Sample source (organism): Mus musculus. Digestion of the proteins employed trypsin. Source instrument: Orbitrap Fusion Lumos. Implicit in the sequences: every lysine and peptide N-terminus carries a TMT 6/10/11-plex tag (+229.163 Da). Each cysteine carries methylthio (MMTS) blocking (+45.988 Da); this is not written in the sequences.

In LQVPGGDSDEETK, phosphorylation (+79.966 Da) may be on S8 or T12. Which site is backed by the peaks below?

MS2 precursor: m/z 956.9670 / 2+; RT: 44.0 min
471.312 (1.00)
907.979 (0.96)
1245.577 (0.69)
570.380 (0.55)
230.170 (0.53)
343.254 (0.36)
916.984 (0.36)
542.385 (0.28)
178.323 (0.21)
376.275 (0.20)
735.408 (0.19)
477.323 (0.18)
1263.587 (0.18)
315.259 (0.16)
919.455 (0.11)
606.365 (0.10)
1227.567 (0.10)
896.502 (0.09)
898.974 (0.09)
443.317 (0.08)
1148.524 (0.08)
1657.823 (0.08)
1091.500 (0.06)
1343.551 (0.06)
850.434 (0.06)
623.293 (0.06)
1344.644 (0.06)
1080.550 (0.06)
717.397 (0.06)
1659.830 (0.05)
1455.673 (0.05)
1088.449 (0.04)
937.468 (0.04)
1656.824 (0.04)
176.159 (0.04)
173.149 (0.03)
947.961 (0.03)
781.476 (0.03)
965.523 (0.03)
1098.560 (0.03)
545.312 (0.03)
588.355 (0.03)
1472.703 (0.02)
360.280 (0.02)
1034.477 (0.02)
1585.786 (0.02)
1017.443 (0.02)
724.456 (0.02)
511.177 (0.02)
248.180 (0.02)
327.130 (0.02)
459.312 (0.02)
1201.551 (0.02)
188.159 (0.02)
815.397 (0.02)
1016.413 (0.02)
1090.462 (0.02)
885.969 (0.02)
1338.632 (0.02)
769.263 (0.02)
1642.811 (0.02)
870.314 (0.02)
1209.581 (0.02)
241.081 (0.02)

The modification resides on S8; written in full, LQVPGGDS(ph)DEETK. y2 at 477.323, y3 at 606.365 and y4 at 735.408 can be explained by S8 but not by T12.

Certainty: very high
Ion assignments:
230.170 → whole tag
315.259 → a1
327.130 → int. PGGD
343.254 → b1
376.275 → y1
443.317 → a2
459.312 → y2-H2O
471.312 → b2
477.323 → y2
542.385 → a3
570.380 → b3
588.355 → y3-H2O
606.365 → y3
623.293 → y10-H3PO4(2+)
717.397 → y4-H2O
724.456 → b5
735.408 → y4
781.476 → b6
850.434 → y5
896.502 → b7
907.979 → p-H3PO4(2+)
919.455 → y6-H3PO4
947.961 → p-H2O(2+)
965.523 → b8-H3PO4
1034.477 → y7-H3PO4
1080.550 → b9-H3PO4
1091.500 → y8-H3PO4
1148.524 → y9-H3PO4
1245.577 → y10-H3PO4
1338.632 → b11-H3PO4
1343.551 → y10
1344.644 → y11-H3PO4
1472.703 → y12-H3PO4